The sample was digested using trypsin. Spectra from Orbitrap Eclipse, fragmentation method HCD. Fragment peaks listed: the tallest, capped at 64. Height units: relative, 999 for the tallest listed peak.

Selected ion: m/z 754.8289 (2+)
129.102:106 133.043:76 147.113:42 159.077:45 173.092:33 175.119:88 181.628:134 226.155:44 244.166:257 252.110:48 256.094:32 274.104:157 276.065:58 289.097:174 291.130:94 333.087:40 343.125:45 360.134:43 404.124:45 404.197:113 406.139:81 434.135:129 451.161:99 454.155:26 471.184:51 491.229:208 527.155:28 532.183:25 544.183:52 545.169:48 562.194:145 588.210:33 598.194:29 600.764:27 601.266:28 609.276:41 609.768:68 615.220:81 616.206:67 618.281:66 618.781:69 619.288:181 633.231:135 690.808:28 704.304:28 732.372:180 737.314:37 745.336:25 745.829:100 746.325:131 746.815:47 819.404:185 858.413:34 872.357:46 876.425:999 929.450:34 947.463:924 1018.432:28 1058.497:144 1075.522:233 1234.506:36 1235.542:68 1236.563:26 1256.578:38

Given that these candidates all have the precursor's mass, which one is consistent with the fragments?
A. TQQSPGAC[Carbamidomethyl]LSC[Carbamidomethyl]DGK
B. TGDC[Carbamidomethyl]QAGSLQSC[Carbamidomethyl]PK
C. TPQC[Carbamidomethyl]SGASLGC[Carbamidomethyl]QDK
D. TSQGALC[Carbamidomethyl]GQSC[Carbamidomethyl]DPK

Which one? B, TGDC[Carbamidomethyl]QAGSLQSC[Carbamidomethyl]PK.

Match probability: 99%
Assignments:
129.10 y1-H2O
133.04 immonium C(cam)
147.11 y1
159.08 b2
226.16 y2-H2O
244.17 y2
256.09 b3-H2O
274.10 b3
276.07 internal DC[Carbamidomethyl]
289.10 internal C[Carbamidomethyl]Q
333.09 internal GDC[Carbamidomethyl]
360.13 internal C[Carbamidomethyl]QA
404.12 internal DC[Carbamidomethyl]Q
404.20 y3
406.14 a4
434.14 b4
491.23 y4
544.18 b5-H2O
545.17 b5-NH3
562.19 b5
609.28 y11-H2O^2+
609.77 y11-NH3^2+
615.22 b6-H2O
616.21 b6-NH3
618.28 y11^2+
618.78 y11^2+ M+1
619.29 y5
633.23 b6
704.30 y13^2+
732.37 y6
745.83 p-H2O^2+
746.33 p-H2O^2+ M+1
819.40 y7
858.41 y8-H2O
872.36 b9-H2O
876.43 y8
929.45 y9-H2O
947.46 y9
1018.43 b10
1058.50 y10-NH3
1075.52 y10
1235.54 y11